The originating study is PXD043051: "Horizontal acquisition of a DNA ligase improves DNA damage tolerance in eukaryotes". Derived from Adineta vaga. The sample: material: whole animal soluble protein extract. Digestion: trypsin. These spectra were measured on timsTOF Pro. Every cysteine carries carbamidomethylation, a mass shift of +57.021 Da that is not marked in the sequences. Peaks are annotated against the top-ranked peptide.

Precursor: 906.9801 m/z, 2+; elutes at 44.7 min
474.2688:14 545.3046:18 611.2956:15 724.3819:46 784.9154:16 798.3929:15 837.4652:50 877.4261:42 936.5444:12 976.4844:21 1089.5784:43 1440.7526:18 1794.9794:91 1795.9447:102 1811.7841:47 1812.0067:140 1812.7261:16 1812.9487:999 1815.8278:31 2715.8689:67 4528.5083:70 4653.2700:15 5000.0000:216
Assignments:
474.2688 → y5
545.3046 → y6
877.4261 → y9
976.4844 → y10
1089.5784 → y11
1440.7526 → y14
784.9154 → y16++
611.2956 → b6
724.3819 → b7
837.4652 → b8
936.5444 → b9
1812.9487 → prec
Proposed peptide: MLGAHTLIVTCAAGGVNK, good
Monoisotopic mass: 1811.9386 Da; Error: +3.9 ppm; Share of listed intensity explained: 61%; Cleavages seen: 8 of 17; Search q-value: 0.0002; Precursor neutral mass: 1811.946 Da